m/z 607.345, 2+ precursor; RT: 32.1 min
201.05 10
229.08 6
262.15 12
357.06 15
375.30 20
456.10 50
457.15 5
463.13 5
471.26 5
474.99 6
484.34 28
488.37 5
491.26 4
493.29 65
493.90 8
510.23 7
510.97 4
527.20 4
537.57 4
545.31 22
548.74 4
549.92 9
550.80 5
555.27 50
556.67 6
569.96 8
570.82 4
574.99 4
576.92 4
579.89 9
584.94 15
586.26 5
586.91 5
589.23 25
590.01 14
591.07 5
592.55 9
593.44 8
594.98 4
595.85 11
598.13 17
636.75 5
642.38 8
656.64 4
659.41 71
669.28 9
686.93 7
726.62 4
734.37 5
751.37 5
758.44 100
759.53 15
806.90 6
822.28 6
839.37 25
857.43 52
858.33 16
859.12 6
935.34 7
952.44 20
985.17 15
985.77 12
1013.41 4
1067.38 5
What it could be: {"DLQVVNGLIDK": "99%"}
PTMs: none
Formula: C53H92N14O18
Monoisotopic mass: 1212.6714 Da
Intensity explained: 71%
From protein: Obg-like ATPase 1 (30M24.50, Q586U4)
Protein's organism: Trypanosoma brucei
Observed mass: 1212.675 Da
Identified fragments: a2 at 201.05, b2 at 229.08, y2 at 262.15, b3 at 357.06, y3 at 375.30, b4 at 456.10, b4 13C at 457.15, y4-NH3 at 471.26, y9-H2O++ at 484.34, y4 at 488.37, y9++ at 493.29, y5 at 545.31, y10++ at 549.92, b5 at 555.27, precursor-H2O++ at 598.13, y6-NH3 at 642.38, y6 at 659.41, b6 at 669.28, y7 at 758.44, y7 13C at 759.53, b8-NH3 at 822.28, b8 at 839.37, y8 at 857.43, y8 13C at 858.33, b9-NH3 at 935.34, b9 at 952.44, b10 at 1067.38

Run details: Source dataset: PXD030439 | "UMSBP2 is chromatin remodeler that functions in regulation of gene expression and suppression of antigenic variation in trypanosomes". Origin (species): Trypanosoma brucei. Sample conditions: material: cell lysate; treatment: affinity pull-down with TbUMSBP2 bait; extract: high-salt eluate, SDS-PAGE gel band, tryptic digest. The peptides result from digestion with trypsin. Measured on LTQ Orbitrap (CID). Fragment m/z values are accurate only to about 0.5.